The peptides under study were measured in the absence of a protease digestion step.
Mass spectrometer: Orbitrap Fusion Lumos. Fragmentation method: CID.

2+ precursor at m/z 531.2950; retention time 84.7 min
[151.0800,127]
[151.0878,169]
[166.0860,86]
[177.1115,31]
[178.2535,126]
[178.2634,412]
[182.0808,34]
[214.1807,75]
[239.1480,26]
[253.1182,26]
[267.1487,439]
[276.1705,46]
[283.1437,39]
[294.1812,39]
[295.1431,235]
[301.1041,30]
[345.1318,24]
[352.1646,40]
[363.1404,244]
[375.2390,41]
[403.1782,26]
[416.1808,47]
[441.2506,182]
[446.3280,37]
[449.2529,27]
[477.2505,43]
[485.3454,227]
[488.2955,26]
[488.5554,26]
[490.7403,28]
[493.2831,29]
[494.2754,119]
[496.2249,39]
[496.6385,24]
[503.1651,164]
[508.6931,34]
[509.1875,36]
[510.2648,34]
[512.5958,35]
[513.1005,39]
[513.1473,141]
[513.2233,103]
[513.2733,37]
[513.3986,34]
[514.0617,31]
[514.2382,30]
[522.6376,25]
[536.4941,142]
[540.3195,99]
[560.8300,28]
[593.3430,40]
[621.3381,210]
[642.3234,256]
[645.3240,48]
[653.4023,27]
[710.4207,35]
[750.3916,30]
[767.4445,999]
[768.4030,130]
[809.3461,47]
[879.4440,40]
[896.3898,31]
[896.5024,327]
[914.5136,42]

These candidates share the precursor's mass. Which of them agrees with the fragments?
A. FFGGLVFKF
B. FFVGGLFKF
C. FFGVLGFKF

Choose A, FFGGLVFKF. Matched b and y ions per candidate: 13 for A, 9 for B and 11 for C.

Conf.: 99%
Peak assignments:
* 166.09 = y1
* 294.18 = y2
* 441.25 = y3
* 540.32 = y4
* 653.40 = y5
* 710.42 = y6
* 767.44 = y7
* 914.51 = y8
* 295.14 = b2
* 352.16 = b3
* 621.34 = b6
* 768.40 = b7
* 896.50 = b8
* 276.17 = y2-H2O
* 750.39 = b7-H2O
* 267.15 = a2
* 593.34 = a6
* 375.24 = VFK internal